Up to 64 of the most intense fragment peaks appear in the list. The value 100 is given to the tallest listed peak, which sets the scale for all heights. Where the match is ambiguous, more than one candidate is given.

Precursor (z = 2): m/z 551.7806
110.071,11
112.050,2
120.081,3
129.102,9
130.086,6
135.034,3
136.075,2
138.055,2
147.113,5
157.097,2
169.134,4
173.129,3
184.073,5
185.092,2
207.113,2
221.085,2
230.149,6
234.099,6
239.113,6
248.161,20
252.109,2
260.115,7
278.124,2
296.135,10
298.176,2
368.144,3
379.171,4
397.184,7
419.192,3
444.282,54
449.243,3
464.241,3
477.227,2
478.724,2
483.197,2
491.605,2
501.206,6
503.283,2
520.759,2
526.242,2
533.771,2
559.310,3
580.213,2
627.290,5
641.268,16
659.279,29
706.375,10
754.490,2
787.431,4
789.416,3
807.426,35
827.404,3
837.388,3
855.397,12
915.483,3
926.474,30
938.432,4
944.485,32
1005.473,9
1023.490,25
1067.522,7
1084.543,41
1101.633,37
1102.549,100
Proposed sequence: GTHTFDPVTK
Confidence: firm, 99%
Monoisotopic mass: 1101.5455 Da
Intensity explained: 68%
Cleavages seen: 7 of 9
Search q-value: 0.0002
From protein: AP-3 complex subunit mu-2 (AP3M2, P53677)
Species: Homo sapiens
Order not fixed by the main ion series: G1-T2, P7-V8
Ions assigned: 147.113 y1 | 248.161 y2 | 444.282 y4 | 559.310 y5 | 706.375 y6 | 807.426 y7 | 944.485 y8 | 296.135 b3 | 397.184 b4 | 659.279 b6 | 855.397 b8 | 478.724 b9²⁺ | 129.102 y1-H2O | 130.086 y1-NH3 | 230.149 y2-H2O | 789.416 y7-H2O | 926.474 y8-H2O | 278.124 b3-H2O | 379.171 b4-H2O | 526.242 b5-H2O | 641.268 b6-H2O | 837.388 b8-H2O | 938.432 b9-H2O | 827.404 a8 | 1102.549 precursor | 239.113 internal-TH | 298.176 internal-PVT | 501.206 internal-HTFD | 110.071 Imm-H | 120.081 Imm-F

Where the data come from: Source species: Homo sapiens. Sample details: material: primary tumor tissue (colon); clinical group: gastrointestinal stromal tumor; extract: HLA class I peptides (W6/32 immunoprecipitation). The spectra come from peptides that were not subjected to protease digestion. Which instrument? Orbitrap Ascend.